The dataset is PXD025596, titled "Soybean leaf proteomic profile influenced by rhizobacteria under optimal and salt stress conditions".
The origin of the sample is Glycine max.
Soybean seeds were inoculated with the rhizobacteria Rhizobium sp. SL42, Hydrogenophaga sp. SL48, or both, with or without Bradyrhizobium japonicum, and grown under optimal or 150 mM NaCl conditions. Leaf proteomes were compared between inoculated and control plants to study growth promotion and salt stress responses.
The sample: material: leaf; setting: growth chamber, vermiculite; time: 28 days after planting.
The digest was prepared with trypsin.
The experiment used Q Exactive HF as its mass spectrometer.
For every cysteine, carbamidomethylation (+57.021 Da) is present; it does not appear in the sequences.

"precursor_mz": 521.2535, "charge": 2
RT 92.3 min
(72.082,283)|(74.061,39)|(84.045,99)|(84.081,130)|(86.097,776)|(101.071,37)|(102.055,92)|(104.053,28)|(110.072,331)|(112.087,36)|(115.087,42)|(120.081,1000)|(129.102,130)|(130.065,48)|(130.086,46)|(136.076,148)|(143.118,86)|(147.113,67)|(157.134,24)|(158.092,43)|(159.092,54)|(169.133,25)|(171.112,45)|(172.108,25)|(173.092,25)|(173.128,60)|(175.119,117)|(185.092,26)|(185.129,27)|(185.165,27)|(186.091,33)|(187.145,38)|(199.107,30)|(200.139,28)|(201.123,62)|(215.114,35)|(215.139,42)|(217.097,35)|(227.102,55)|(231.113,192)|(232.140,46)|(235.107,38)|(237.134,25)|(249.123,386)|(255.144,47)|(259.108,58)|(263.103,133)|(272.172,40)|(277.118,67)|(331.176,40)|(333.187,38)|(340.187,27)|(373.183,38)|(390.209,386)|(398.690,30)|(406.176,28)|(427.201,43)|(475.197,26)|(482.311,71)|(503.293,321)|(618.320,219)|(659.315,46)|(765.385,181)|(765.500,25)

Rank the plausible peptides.
EFFDLGTGR [99%]

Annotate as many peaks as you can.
{"120.081": "Imm-F", "86.097": "Imm-L/I", "249.123": "a2", "390.209": "y4", "503.293": "y5", "618.320": "y6", "765.385": "y7", "263.103": "FD internal", "175.119": "y1", "84.045": "Imm-E-H2O", "102.055": "a1", "143.118": "LG-CO internal", "277.118": "b2", "259.108": "b2-H2O", "232.140": "y2", "171.112": "LG internal", "158.092": "y1-NH3", "74.061": "Imm-T", "333.187": "y3", "373.183": "y4-NH3", "235.107": "FD-CO internal", "112.087": "Imm-R-NH3", "215.114": "y2-NH3", "406.176": "b3-H2O"}

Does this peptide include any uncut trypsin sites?
Zero.

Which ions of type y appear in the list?
y1, y2, y3, y4, y5, y6 and y7.

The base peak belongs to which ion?
Identity of m/z 120.081: Imm-F - the immonium ion of phenylalanine.